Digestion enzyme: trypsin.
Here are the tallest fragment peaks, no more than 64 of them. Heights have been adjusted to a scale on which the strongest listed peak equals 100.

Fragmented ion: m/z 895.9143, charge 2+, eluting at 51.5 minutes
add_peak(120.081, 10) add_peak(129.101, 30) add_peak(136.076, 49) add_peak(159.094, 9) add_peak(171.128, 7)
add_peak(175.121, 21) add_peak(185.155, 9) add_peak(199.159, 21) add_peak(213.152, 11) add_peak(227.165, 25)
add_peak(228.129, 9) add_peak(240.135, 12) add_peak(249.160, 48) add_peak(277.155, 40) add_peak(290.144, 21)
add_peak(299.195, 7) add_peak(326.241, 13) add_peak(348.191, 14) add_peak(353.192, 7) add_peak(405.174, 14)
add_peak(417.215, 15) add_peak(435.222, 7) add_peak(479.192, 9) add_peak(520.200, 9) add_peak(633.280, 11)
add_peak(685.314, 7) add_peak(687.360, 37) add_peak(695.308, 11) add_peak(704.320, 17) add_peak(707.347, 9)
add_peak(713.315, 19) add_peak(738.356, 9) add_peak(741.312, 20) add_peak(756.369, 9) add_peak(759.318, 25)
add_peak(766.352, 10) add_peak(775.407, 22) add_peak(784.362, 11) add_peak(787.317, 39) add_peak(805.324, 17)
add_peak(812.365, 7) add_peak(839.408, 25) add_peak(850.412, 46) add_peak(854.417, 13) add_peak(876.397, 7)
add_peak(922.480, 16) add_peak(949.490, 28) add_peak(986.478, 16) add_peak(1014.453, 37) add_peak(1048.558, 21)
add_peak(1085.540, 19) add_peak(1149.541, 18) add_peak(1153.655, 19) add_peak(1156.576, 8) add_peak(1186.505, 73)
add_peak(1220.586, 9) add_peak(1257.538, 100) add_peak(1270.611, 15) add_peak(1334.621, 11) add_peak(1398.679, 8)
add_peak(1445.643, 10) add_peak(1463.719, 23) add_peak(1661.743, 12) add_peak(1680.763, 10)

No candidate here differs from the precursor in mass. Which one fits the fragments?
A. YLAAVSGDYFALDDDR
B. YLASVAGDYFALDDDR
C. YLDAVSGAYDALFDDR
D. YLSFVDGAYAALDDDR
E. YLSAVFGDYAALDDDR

Candidate B: YLASVAGDYFALDDDR. Ion types: b and y; matched: 10 for A, 12 for B, 5 for C, 7 for D and 9 for E.

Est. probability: 99%
Peak assignments:
y1: 175.121
y2: 290.144
y3: 405.174
y4: 520.200
y5: 633.280
y6: 704.320
y8: 1014.453
y10: 1186.505
y11: 1257.538
b2: 277.155
b3: 348.191
b4: 435.222
y13-H2O 2+: 713.315
b4-H2O: 417.215
a2: 249.160
F immonium: 120.081
Y immonium: 136.076